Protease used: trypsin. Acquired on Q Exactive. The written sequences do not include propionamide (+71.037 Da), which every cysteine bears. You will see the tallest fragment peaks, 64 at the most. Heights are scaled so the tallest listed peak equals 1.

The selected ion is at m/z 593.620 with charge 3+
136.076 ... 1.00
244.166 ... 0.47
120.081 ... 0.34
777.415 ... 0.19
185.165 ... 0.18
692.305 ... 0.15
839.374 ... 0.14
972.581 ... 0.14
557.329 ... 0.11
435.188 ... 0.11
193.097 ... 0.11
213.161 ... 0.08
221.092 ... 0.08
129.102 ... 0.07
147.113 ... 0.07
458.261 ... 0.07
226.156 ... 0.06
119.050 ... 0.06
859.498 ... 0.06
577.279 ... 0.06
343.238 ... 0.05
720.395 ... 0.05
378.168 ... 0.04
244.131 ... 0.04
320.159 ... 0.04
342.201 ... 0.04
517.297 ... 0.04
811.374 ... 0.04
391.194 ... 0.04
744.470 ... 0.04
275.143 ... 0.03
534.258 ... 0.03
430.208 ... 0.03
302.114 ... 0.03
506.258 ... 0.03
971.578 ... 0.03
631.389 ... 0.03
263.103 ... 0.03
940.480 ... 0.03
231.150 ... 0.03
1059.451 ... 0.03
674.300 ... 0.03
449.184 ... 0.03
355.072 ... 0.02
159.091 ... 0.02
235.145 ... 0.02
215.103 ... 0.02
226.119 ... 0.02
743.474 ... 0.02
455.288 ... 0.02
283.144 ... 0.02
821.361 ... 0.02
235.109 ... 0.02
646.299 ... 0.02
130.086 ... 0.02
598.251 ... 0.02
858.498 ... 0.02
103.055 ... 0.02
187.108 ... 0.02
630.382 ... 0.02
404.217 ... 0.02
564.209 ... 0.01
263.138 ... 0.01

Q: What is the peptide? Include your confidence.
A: KDWFDFYGYVDVPK
Match confidence: high, 99%

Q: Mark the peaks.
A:
120.081 F immonium
129.102 y1-H2O
130.086 y1-NH3
136.076 Y immonium
147.113 y1
159.091 W immonium
187.108 VD-CO internal
193.097 YG-CO internal
215.103 VD internal
221.092 YG internal
226.119 b2-H2O
226.156 y2-H2O
235.109 FD-CO internal
235.145 YV-CO internal
244.131 b2
244.166 y2
263.103 FD internal
263.138 YV internal
302.114 DW internal
320.159 GYV internal
343.238 y3
378.168 YVD internal
430.208 b3
435.188 GYVD internal
449.184 DWF internal
458.261 y4
557.329 y5
564.209 DWFD internal
577.279 b4
674.300 b5-H2O
692.305 b5
720.395 y6
777.415 y7
811.374 a6
821.361 b6-H2O
839.374 b6
940.480 y8
1059.451 b8
Apparently also in the isolation window: LVLDLLLQEK [z=2] - b2 213.161, y3 404.217, y4 517.297, y5 630.382, y7 858.498, y8 971.578